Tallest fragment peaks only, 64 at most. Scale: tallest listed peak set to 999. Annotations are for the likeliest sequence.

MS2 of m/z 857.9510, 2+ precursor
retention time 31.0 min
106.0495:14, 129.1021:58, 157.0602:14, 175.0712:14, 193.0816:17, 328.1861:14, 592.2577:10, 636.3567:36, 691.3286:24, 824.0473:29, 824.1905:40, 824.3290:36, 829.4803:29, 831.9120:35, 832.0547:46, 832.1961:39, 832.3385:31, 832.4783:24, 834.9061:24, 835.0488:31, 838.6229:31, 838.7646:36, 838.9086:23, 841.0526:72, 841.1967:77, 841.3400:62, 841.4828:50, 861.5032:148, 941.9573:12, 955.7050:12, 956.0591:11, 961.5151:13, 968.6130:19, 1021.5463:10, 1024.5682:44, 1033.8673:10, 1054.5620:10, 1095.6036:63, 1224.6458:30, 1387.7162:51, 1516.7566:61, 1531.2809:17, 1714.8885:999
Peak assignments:
y5: 636.3567
y7: 861.5032
y8: 1024.5682
y9: 1095.6036
y10: 1224.6458
y11: 1387.7162
y12: 1516.7566
b3: 328.1861
b6: 691.3286
precursor: 1714.8885
Peptide matches:
1. VVEYEAYPKPVHRQ [99%]
PTMs: none
Formula: C79H119N21O22
Monoisotopic mass: 1713.8839 Da
Mass error: +2.1 ppm
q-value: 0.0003
Measured neutral mass: 1713.887 Da
Residues the ladder does not order: P8-K9, P10-Q14

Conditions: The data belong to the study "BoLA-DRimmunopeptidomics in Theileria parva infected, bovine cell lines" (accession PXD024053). The origin of the sample is Bos taurus. No digest: the peptides were measured without adding a protease.